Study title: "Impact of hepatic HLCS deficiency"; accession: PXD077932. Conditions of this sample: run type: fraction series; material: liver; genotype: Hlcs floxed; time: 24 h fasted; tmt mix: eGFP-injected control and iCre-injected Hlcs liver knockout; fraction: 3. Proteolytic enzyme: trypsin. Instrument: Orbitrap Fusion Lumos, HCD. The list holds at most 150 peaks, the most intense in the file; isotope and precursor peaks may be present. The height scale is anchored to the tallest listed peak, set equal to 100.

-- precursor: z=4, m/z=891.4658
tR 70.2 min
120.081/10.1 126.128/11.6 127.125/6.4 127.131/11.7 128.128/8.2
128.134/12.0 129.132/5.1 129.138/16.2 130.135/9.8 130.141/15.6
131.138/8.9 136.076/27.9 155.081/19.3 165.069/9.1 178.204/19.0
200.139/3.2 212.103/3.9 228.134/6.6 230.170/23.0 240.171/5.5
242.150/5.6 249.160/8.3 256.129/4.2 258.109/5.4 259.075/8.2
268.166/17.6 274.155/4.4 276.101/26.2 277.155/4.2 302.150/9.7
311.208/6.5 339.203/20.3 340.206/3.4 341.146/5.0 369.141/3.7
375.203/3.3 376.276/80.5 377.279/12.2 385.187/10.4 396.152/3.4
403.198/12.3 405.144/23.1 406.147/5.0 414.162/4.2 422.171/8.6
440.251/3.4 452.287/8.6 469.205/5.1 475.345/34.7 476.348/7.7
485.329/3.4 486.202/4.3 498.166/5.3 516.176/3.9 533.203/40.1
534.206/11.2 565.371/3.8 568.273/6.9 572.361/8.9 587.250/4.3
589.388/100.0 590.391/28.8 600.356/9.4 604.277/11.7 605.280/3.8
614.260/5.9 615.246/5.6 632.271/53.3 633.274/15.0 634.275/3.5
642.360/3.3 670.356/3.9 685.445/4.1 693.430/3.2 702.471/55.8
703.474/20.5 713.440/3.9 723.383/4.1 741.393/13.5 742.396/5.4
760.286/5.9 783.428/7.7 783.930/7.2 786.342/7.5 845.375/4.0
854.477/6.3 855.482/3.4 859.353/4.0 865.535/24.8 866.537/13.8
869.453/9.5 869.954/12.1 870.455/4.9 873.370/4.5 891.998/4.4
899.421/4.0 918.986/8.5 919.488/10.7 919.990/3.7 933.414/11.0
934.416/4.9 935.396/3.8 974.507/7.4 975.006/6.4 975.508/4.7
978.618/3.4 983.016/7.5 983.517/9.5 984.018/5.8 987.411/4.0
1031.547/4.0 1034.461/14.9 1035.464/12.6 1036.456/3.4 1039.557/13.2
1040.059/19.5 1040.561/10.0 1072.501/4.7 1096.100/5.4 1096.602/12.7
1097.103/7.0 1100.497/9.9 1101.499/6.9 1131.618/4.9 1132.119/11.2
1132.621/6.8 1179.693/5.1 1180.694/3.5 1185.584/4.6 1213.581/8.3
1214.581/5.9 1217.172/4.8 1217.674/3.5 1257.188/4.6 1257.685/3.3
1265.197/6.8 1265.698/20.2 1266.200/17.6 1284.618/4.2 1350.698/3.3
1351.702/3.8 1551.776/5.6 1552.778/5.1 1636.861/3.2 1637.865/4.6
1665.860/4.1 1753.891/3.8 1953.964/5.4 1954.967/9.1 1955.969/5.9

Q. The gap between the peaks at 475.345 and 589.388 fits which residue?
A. The observed gap, 114.043, agrees with the residue mass of asparagine (N), 114.043.

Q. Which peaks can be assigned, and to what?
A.
mz,ion
376.28,y1
475.35,y2
589.39,y3
702.47,y4
865.54,y5
978.62,y6
1179.69,y8
783.43,y11^2+
869.45,y13^2+
918.99,y14^2+
983.02,y15^2+
1039.56,y16^2+
1096.10,y17^2+
1131.62,y18^2+
1265.20,y21^2+
276.10,b2
405.14,b3
533.20,b4
632.27,b5
786.34,b7
933.41,b8
1034.46,b9
572.36,y3-17
685.45,y4-17
974.51,y15-17^2+
212.10,b2-64
259.08,b2-17
341.15,b3-64
469.21,b4-64
516.18,b4-17
568.27,b5-64
614.26,b5-18
615.25,b5-17
604.28,a5
155.08,internal PG
200.14,internal QV-28
228.13,internal QV
242.15,internal LQ
249.16,internal LY-28
256.13,internal TPG
258.11,internal QE
268.17,internal PGL
277.16,internal LY
302.15,internal PGF
339.20,internal PGLA
403.20,internal PGFT
452.29,internal PGLAI
565.37,internal PGLAIL
120.08,Imm-F
136.08,Imm-Y
230.17,whole tag
126.13,reporter
127.13,reporter
127.13,reporter
128.13,reporter
128.13,reporter
129.13,reporter
129.14,reporter
130.14,reporter
130.14,reporter
131.14,reporter
340.21,internal PGLA iso1
377.28,y1 iso1
406.15,b3 iso1
476.35,y2 iso1
534.21,b4 iso1
590.39,y3 iso1
605.28,a5 iso1
633.27,b5 iso1
634.28,b5 iso2
703.47,y4 iso1
783.93,y11^2+ iso1
866.54,y5 iso1
869.95,y13^2+ iso1
870.46,y13^2+ iso2
919.49,y14^2+ iso1
919.99,y14^2+ iso2
934.42,b8 iso1
975.01,y15-17^2+ iso1
975.51,y15-17^2+ iso2
983.52,y15^2+ iso1
984.02,y15^2+ iso2
1035.46,b9 iso1
1040.06,y16^2+ iso1
1040.56,y16^2+ iso2
1096.60,y17^2+ iso1
1097.10,y17^2+ iso2
1132.12,y18^2+ iso1
1132.62,y18^2+ iso2
1180.69,y8 iso1

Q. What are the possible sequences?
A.
#1 M[Oxidation]QEQVPGFTPGLAILQVGDRDDSNLYINVK[TMT6plex]: 0.99

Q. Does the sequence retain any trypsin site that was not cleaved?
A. Cleavage was missed after R20, for a total of 1.

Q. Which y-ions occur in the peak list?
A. y1, y2, y3, y4, y5, y6, y8, y11, y13, y14, y15, y16, y17, y18 and y21.